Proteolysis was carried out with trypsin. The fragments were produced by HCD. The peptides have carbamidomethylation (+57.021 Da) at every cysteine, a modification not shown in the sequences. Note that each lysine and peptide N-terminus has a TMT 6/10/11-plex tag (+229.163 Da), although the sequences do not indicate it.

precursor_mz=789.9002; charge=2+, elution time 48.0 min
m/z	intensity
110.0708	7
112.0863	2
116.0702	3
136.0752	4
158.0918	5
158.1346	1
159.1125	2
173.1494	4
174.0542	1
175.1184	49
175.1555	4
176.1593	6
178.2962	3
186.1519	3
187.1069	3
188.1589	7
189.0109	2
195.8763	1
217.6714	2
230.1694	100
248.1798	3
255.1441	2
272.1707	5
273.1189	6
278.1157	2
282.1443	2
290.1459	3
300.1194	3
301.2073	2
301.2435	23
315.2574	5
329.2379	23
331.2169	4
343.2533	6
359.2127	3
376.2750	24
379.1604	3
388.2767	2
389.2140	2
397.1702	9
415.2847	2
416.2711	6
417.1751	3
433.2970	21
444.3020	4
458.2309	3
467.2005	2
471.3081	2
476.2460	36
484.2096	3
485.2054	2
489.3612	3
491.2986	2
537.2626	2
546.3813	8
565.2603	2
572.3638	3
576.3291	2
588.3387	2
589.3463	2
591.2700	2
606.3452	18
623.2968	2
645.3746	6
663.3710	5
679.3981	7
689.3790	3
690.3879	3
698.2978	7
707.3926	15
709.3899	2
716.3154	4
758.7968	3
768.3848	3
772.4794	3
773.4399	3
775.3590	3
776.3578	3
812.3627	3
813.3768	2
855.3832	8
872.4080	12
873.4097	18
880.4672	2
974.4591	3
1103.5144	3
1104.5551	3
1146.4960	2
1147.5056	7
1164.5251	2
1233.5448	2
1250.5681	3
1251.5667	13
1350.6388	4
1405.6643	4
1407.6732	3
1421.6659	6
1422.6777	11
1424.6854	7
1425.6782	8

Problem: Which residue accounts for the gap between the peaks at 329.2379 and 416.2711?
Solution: Taking the difference yields 87.0332, in agreement with serine (S), residue mass 87.0320.

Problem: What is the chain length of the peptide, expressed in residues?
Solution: Residue count: 12.

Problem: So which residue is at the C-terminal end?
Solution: That is arginine (R).

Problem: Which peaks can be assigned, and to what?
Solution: 112.0863 imm(R-NH3); 158.0918 y1-NH3; 175.1184 y1; 230.1694 whole tag; 273.1189 y2-NH3; 282.1443 PPS internal; 290.1459 y2; 300.1194 PSD internal; 301.2435 a1; 329.2379 b1; 379.1604 SW[Trp->Kynurenin]T internal; 388.2767 a2; 389.2140 y3; 397.1702 PPSD internal; 416.2711 b2; 458.2309 y4-H2O; 476.2460 y4; 588.3387 b3-H2O; 591.2700 y5; 606.3452 b3; 679.3981 a4; 689.3790 b4-H2O; 707.3926 b4; 775.3590 y7; 855.3832 y8-NH3; 872.4080 y8; 1146.4960 y10-NH3; 1233.5448 y11-NH3; 1250.5681 y11

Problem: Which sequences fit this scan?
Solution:
  VSW[Trp->Kynurenin]TPPSDSVDR, 90%

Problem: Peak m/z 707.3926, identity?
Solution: The peak at m/z 707.3926 comes from b4, that is, the first 4 residues (VSWT), charge 1+.